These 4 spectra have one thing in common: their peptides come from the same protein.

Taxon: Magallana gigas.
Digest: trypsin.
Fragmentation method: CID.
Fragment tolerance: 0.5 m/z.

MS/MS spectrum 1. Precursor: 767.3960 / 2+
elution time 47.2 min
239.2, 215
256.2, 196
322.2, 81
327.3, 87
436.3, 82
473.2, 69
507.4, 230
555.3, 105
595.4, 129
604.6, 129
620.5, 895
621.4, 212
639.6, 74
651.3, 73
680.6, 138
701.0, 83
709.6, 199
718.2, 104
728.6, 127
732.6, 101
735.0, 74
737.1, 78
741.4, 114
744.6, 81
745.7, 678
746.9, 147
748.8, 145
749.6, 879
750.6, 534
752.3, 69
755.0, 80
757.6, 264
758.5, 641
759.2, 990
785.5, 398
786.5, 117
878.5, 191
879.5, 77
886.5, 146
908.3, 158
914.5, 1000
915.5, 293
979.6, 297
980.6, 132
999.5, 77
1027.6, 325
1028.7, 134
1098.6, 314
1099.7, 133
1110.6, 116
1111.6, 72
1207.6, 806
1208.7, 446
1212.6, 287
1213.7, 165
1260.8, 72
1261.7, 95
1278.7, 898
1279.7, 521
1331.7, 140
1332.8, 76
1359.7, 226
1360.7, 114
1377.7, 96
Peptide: VRAPMTEEIANFR (secure)
Peak labels:
m/z 322.2: y2
m/z 436.3: y3
m/z 507.4: y4
m/z 620.5: y5
m/z 749.6: y6
m/z 878.5: y7
m/z 979.6: y8
m/z 1110.6: y9
m/z 1207.6: y10
m/z 604.6: y10²⁺
m/z 1278.7: y11
m/z 718.2: y12²⁺
m/z 256.2: b2
m/z 327.3: b3
m/z 555.3: b5
m/z 785.5: b7
m/z 914.5: b8
m/z 1027.6: b9
m/z 1098.6: b10
m/z 1212.6: b11
m/z 1359.7: b12
m/z 680.6: b12²⁺
m/z 1260.8: y11-H2O
m/z 1261.7: y11-NH3
m/z 239.2: b2-NH3
m/z 886.5: a8
m/z 758.5: precursor-H2O²⁺
m/z 621.4: y5 13C
m/z 750.6: y6 13C
m/z 786.5: b7 13C
m/z 879.5: y7 13C
m/z 915.5: b8 13C
m/z 980.6: y8 13C
m/z 1028.7: b9 13C
m/z 1099.7: b10 13C
m/z 1111.6: y9 13C
m/z 1208.7: y10 13C
m/z 1213.7: b11 13C
m/z 1279.7: y11 13C
m/z 1360.7: b12 13C

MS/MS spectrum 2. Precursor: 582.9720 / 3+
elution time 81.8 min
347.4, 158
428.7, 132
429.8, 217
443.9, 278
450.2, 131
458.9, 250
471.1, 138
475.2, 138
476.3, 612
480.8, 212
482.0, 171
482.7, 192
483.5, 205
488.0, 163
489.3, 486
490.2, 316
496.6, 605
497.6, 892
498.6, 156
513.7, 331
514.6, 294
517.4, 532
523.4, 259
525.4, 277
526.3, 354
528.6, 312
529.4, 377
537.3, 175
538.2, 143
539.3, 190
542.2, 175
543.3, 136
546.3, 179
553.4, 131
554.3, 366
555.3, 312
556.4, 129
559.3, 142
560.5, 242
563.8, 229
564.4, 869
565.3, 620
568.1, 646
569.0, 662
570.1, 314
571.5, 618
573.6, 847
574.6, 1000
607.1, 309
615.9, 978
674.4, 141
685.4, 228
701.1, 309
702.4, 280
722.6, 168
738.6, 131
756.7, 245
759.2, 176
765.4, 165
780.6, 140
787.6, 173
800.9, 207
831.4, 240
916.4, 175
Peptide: KGFNINIEENAGLEAK (secure)
Peak labels:
m/z 517.4: y5
m/z 702.4: y7
m/z 831.4: y8
m/z 480.8: y9²⁺
m/z 537.3: y10²⁺
m/z 674.4: b6
m/z 787.6: b7
m/z 916.4: b8
m/z 458.9: b8²⁺
m/z 523.4: b9²⁺
m/z 615.9: b11²⁺
m/z 701.1: b13²⁺
m/z 765.4: b14²⁺
m/z 685.4: y7-NH3
m/z 800.9: b15²⁺ or y15-H2O²⁺

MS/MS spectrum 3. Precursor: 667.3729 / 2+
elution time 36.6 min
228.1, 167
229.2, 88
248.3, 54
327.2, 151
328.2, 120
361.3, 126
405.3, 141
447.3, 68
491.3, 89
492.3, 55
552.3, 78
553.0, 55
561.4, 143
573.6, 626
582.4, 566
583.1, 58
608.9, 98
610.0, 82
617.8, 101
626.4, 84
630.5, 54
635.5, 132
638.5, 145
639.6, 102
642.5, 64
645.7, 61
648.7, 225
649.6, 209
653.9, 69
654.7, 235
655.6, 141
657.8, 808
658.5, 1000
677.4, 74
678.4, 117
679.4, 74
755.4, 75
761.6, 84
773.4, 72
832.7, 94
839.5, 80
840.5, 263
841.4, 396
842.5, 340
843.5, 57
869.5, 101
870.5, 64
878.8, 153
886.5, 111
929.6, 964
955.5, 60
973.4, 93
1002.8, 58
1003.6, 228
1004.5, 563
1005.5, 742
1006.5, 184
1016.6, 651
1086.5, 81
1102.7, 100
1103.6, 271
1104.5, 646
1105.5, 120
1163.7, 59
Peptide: VAM(+15.99)SPATVTVLTK (secure)
Peak labels:
m/z 248.3: y2
m/z 361.3: y3
m/z 561.4: y5
m/z 761.6: y7
m/z 832.7: y8
m/z 929.6: y9
m/z 1016.6: y10
m/z 1163.7: y11
m/z 582.4: y11²⁺
m/z 405.3: b4
m/z 773.4: b8
m/z 973.4: b10
m/z 1086.5: b11
m/z 642.5: y6-H2O
m/z 755.4: b8-H2O
m/z 955.5: b10-H2O
m/z 573.6: b6 or y11-H2O²⁺
m/z 658.5: precursor-H2O²⁺

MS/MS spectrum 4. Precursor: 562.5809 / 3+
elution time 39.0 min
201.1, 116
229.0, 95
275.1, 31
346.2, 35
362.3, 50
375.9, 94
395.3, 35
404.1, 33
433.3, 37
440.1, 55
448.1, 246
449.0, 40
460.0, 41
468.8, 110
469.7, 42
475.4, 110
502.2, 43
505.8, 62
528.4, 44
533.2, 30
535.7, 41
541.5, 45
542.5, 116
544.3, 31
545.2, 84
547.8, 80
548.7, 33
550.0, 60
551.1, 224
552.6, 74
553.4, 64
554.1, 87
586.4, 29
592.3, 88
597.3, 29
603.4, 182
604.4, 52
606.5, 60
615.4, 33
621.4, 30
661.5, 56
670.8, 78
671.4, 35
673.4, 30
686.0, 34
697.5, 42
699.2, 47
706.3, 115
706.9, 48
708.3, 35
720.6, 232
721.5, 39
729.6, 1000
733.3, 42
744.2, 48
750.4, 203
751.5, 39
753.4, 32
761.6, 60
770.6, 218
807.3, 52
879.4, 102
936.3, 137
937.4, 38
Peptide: DISEM(+15.99)SQEFQEAQK (secure)
Peak labels:
m/z 275.1: y2
m/z 346.2: y3
m/z 475.4: y4
m/z 603.4: y5
m/z 750.4: y6
m/z 375.9: y6²⁺
m/z 879.4: y7
m/z 547.8: y9²⁺
m/z 621.4: y10²⁺
m/z 686.0: y11²⁺
m/z 729.6: y12²⁺
m/z 229.0: b2
m/z 592.3: b5
m/z 807.3: b7
m/z 936.3: b8
m/z 468.8: b8²⁺
m/z 542.5: b9²⁺
m/z 706.3: b12²⁺
m/z 770.6: b13²⁺
m/z 201.1: a2
m/z 604.4: y5 13C
m/z 751.5: y6 13C
m/z 937.4: b8 13C

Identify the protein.
NAD(P) transhydrogenase, mitochondrial (CGI_10012611, K1QU53).

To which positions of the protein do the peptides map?
VAMSPATVTVLTK (68-80), KGFNINIEENAGLEAK (81-96), VRAPMTEEIANFR (124-136), DISEMSQEFQEAQK (481-494).

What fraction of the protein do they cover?
Coverage 4% (56/1269 residues).